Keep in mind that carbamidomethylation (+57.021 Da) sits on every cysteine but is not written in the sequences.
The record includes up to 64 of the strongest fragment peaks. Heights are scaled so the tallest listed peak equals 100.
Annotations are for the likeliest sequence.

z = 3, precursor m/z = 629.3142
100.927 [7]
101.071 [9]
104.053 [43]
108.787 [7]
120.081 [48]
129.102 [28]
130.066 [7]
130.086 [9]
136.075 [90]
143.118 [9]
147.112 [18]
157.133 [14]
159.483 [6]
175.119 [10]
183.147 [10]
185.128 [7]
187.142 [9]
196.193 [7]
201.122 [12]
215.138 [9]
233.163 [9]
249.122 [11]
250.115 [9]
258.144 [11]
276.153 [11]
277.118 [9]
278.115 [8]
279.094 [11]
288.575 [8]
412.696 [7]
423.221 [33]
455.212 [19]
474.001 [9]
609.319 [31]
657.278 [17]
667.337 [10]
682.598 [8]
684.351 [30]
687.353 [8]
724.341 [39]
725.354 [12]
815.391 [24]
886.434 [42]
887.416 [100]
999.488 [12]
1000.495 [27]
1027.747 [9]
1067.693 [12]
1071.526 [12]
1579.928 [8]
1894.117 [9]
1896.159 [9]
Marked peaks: y1 at 147.112, y2 at 276.153, y3 at 423.221, y5 at 609.319, y6 at 724.341, y7 at 887.416, y8 at 1000.495, y9 at 1071.526, b6 at 684.351, b7 at 815.391, b8 at 886.434, y1-18 at 129.102, y1-17 at 130.086, y2-18 at 258.144, y2-17^2+ at 130.066, b6-17 at 667.337, AI-28 internal at 157.133, AI internal at 185.128, FE-28 internal at 249.122, FE internal at 277.118, YD internal at 279.094, PDEL internal at 455.212, imm(M) at 104.053, imm(F) at 120.081, imm(Y) at 136.075
Proposed sequence: KTPDELMAIYDSVFEK, firm
Molecular formula: C85H132N18O28S | Precursor error: +1.5 ppm | Matched intensity: 73% | Bonds covered: 9 of 15 | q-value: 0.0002 | From protein: EF-hand domain-containing protein (AXG93_1027s1020, A0A176W318) | Organism: Marchantia polymorpha | Measured neutral mass: 1884.921 Da | Order not shown by the fragments: K1-L6, S12-V13

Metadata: The sample originates from Marchantia polymorpha. Sample conditions: run type: fraction series; material: thallus with rhizoids; pooled conditions: Tak-1, Tak-2, Mpfer-1, Mpmri-1; extract: strong cation exchange fractionation; fraction: SCX fraction 8. enzyme=trypsin. Data were collected with HCD fragmentation on Q Exactive Plus.